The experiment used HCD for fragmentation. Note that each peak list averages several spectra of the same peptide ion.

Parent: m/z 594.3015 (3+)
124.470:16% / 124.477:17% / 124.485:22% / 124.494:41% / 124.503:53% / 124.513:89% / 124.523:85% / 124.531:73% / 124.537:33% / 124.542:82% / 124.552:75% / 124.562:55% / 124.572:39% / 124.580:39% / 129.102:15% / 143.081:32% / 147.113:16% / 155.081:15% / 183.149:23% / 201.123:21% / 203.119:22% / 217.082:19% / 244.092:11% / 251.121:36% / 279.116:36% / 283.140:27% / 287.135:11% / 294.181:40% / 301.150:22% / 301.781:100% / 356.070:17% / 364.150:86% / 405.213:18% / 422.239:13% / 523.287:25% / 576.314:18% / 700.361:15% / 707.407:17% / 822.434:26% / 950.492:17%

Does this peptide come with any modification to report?
Nope.

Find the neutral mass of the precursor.
Applying (m/z − 1.00728) × 3 yields 1779.883 Da.

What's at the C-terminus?
K, that is, lysine.

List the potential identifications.
AAASLTNAMQDIATQFK, probability 0.99

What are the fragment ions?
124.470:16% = none / 124.477:17% = none / 124.485:22% = none / 124.494:41% = none / 124.503:53% = none / 124.513:89% = none / 124.523:85% = none / 124.531:73% = none / 124.537:33% = none / 124.542:82% = none / 124.552:75% = none / 124.562:55% = none / 124.572:39% = none / 124.580:39% = none / 129.102:15% = y1-H2O / 143.081:32% = b2 / 147.113:16% = y1 / 155.081:15% = none / 183.149:23% = none / 201.123:21% = none / 203.119:22% = none / 217.082:19% = none / 244.092:11% = none / 251.121:36% = none / 279.116:36% = none / 283.140:27% = b4-H2O / 287.135:11% = internal TNA / 294.181:40% = y2 / 301.150:22% = b4 / 301.781:100% = none / 356.070:17% = none / 364.150:86% = none / 405.213:18% = y3-NH3 / 422.239:13% = y3 / 523.287:25% = y4 / 576.314:18% = y5-H2O / 700.361:15% = b8 / 707.407:17% = y6 / 822.434:26% = y7 / 950.492:17% = y8

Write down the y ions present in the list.
y1, y2, y3, y4, y6, y7 and y8.

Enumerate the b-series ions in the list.
b2, b4 and b8.

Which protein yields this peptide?
Molybdate-binding protein ModA (modA, P37329), residues 33 to 49.